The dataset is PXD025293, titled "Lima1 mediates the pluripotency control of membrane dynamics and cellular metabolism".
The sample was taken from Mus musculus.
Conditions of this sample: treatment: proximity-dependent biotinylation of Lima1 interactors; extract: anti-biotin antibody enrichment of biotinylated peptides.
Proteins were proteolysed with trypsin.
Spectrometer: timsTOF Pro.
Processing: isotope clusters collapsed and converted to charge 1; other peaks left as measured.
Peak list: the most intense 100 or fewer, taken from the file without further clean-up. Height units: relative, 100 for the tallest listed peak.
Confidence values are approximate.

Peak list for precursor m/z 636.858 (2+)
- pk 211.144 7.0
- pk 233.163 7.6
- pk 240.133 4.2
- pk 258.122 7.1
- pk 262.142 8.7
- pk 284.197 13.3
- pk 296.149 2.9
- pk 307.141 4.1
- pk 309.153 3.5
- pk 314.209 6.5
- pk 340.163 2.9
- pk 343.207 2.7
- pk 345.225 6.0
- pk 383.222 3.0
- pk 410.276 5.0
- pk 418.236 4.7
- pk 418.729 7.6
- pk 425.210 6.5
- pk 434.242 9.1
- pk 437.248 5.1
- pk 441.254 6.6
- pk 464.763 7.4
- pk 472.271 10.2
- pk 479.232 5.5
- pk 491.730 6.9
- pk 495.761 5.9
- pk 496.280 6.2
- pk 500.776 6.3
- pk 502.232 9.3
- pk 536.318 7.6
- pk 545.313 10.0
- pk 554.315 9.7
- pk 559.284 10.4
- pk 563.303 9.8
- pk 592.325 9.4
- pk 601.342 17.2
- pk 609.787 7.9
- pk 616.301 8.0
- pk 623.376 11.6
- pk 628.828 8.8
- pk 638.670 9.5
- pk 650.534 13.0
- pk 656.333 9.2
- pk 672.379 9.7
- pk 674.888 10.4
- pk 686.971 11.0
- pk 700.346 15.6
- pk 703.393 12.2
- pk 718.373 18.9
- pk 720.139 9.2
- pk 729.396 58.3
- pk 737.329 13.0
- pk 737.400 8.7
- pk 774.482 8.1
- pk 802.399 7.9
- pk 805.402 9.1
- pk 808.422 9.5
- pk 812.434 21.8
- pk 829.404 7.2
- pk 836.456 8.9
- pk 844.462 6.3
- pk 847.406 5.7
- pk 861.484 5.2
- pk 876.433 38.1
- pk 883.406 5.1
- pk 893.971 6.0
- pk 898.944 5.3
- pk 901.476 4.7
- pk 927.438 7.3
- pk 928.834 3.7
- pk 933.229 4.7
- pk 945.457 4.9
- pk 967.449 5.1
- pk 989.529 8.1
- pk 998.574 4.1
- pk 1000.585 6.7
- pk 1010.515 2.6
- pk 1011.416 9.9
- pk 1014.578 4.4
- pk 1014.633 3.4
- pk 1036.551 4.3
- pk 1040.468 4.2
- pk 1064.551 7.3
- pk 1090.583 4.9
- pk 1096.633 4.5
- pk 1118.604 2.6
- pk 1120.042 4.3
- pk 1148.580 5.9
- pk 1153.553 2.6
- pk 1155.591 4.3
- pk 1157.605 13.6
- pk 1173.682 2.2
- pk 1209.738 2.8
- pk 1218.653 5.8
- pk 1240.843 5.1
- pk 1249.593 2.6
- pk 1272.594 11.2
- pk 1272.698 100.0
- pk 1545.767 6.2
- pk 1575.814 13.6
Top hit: LGLLM[Oxidation]GAGAQGLR - 0.99
Modifications: oxidation on M5
Monoisotopic mass: 1271.7020 Da
Bonds covered: 6 of 12
From protein: Anaphase-promoting complex subunit 2 (Anapc2, Q8BZQ7)
Residues: 153-165
Protein's organism: Mus musculus
Neutral mass: 1271.701 Da
Residues the ladder does not order: L1-L3, M5-G6, A9-Q10, G11-R13
Peaks accounted for: 284.197 = b3, 345.225 = y3, 601.342 = b6, 672.379 = b7, 729.396 = b8, 812.434 = y9-64, 876.433 = y9, 989.529 = y10